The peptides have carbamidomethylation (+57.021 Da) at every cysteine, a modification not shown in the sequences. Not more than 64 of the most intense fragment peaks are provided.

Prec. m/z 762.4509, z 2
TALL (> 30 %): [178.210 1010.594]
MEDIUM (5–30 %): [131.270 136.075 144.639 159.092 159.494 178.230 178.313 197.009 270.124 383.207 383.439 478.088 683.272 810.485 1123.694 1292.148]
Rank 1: WTLLSLVLSQHVK 90%
Monoisotopic mass: 1522.8871 Da; Mass error: +0.1 ppm; Matched intensity: 32%; Protein match: E3 ubiquitin-protein ligase listerin (LTN1, O94822); Protein positions: 771-783; Protein's organism: Homo sapiens; Measured neutral mass: 1522.887 Da
Explained peaks: [(159.092, "immonium W"), (270.124, "b2-H2O"), (383.207, "b3-H2O"), (810.485, "y7"), (1010.594, "y9"), (1123.694, "y10")]

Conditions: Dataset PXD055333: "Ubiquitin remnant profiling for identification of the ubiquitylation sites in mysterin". The origin of the sample is Homo sapiens. Sample conditions: strain: HEK293T; material: cells; genotype: mysterin RING finger and RZ finger mutant (H4014N/H4509A) overexpression; extract: K-ε-GG ubiquitin remnant peptide enrichment. Cleaved with trypsin. Recorded with HCD fragmentation (instrument: Orbitrap Fusion Lumos).